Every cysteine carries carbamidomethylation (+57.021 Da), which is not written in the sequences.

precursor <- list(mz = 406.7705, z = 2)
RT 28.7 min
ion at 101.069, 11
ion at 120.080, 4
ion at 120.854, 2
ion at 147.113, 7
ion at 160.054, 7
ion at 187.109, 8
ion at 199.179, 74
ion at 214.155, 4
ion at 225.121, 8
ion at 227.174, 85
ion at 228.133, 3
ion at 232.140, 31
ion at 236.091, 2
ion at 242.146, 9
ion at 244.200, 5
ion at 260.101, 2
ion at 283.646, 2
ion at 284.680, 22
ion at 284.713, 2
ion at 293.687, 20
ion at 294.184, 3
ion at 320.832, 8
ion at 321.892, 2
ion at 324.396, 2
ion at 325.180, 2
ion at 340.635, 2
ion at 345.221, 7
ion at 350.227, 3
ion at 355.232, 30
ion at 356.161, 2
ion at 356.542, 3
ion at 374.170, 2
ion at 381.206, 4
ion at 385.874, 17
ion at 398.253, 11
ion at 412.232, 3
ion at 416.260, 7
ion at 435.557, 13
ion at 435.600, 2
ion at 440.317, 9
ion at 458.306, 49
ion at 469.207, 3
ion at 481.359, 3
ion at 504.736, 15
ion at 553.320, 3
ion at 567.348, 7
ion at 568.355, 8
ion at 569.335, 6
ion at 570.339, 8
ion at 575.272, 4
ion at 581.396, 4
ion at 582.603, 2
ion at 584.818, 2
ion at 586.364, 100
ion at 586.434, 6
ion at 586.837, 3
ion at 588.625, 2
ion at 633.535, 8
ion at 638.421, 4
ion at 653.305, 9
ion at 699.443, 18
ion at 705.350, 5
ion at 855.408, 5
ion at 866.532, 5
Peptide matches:
1. LIQLLGR (0.70)
2. LLQLLGR (0.25)
Neutral mass: 811.526 Da
Peak labels (top candidate):
ion at 101.069, 11 (immonium Q)
ion at 120.080, 4 (n/a)
ion at 120.854, 2 (n/a)
ion at 147.113, 7 (n/a)
ion at 160.054, 7 (n/a)
ion at 187.109, 8 (n/a)
ion at 199.179, 74 (a2)
ion at 214.155, 4 (n/a)
ion at 225.121, 8 (n/a)
ion at 227.174, 85 (b2)
ion at 228.133, 3 (n/a)
ion at 232.140, 31 (y2)
ion at 236.091, 2 (n/a)
ion at 242.146, 9 (n/a)
ion at 244.200, 5 (n/a)
ion at 260.101, 2 (n/a)
ion at 283.646, 2 (n/a)
ion at 284.680, 22 (n/a)
ion at 284.713, 2 (n/a)
ion at 293.687, 20 (y5++)
ion at 294.184, 3 (n/a)
ion at 320.832, 8 (n/a)
ion at 321.892, 2 (n/a)
ion at 324.396, 2 (n/a)
ion at 325.180, 2 (n/a)
ion at 340.635, 2 (n/a)
ion at 345.221, 7 (y3)
ion at 350.227, 3 (y6++)
ion at 355.232, 30 (b3)
ion at 356.161, 2 (n/a)
ion at 356.542, 3 (n/a)
ion at 374.170, 2 (n/a)
ion at 381.206, 4 (n/a)
ion at 385.874, 17 (n/a)
ion at 398.253, 11 (prec-NH3++)
ion at 412.232, 3 (n/a)
ion at 416.260, 7 (n/a)
ion at 435.557, 13 (n/a)
ion at 435.600, 2 (n/a)
ion at 440.317, 9 (n/a)
ion at 458.306, 49 (y4)
ion at 469.207, 3 (n/a)
ion at 481.359, 3 (n/a)
ion at 504.736, 15 (n/a)
ion at 553.320, 3 (n/a)
ion at 567.348, 7 (n/a)
ion at 568.355, 8 (n/a)
ion at 569.335, 6 (y5-NH3)
ion at 570.339, 8 (n/a)
ion at 575.272, 4 (n/a)
ion at 581.396, 4 (b5)
ion at 582.603, 2 (n/a)
ion at 584.818, 2 (n/a)
ion at 586.364, 100 (y5)
ion at 586.434, 6 (n/a)
ion at 586.837, 3 (n/a)
ion at 588.625, 2 (n/a)
ion at 633.535, 8 (n/a)
ion at 638.421, 4 (b6)
ion at 653.305, 9 (n/a)
ion at 699.443, 18 (y6)
ion at 705.350, 5 (n/a)
ion at 855.408, 5 (n/a)
ion at 866.532, 5 (n/a)

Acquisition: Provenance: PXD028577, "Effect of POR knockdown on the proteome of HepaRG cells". Sample: Homo sapiens. The proteins had been digested by trypsin. Instrument | 6550 iFunnel Q-TOF LC/MS.